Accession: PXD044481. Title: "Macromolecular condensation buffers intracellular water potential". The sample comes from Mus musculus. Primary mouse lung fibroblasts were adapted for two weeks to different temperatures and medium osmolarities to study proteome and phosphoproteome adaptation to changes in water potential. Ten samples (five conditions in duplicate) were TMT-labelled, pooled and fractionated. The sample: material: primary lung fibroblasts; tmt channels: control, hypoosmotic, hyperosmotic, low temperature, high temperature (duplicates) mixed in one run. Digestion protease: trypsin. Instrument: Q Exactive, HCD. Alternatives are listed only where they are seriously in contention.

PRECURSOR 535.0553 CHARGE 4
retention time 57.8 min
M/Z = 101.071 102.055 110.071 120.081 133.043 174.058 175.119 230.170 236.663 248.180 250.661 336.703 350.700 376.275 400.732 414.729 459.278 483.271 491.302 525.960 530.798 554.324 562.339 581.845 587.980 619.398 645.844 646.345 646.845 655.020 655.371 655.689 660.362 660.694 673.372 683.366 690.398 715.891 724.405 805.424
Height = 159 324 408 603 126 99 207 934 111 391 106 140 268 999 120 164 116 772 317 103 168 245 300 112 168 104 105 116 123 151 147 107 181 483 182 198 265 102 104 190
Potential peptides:
1. [TMT6plex]-RNAEQFK[TMT6plex]DQADK[TMT6plex], probability 99%
Mods: a TMT 6/10/11-plex tag on the N-terminus, a TMT 6/10/11-plex tag on K7 and a TMT 6/10/11-plex tag on K12
Formula: C84[13C]12H156N23[15N]3O28
Theoretical neutral mass: 2136.1896 Da
Bond coverage: 9 of 11
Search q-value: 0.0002
From protein: Myosin-9 (Myh9, Q8VDD5)
Precursor neutral mass: 2136.192 Da
Order taken from the database: R1-N2, A3-E4
Fragment assignments:
m/z 101.071: imm. Q
m/z 102.055: imm. E
m/z 120.081: imm. F
m/z 230.170: intact tag
m/z 250.661: b2²⁺
m/z 350.700: b4²⁺
m/z 376.275: y1
m/z 414.729: b5²⁺
m/z 483.271: b8³⁺
m/z 491.302: y2
m/z 525.960: b9³⁺
m/z 530.798: precursor-NH3⁴⁺
m/z 554.324: b3-NH3
m/z 562.339: y3
m/z 581.845: y6²⁺
m/z 587.980: b11³⁺
m/z 673.372: y4-NH3
m/z 683.366: b4-NH3
m/z 690.398: y4
m/z 715.891: b8-NH3²⁺
m/z 724.405: b8²⁺
m/z 805.424: y5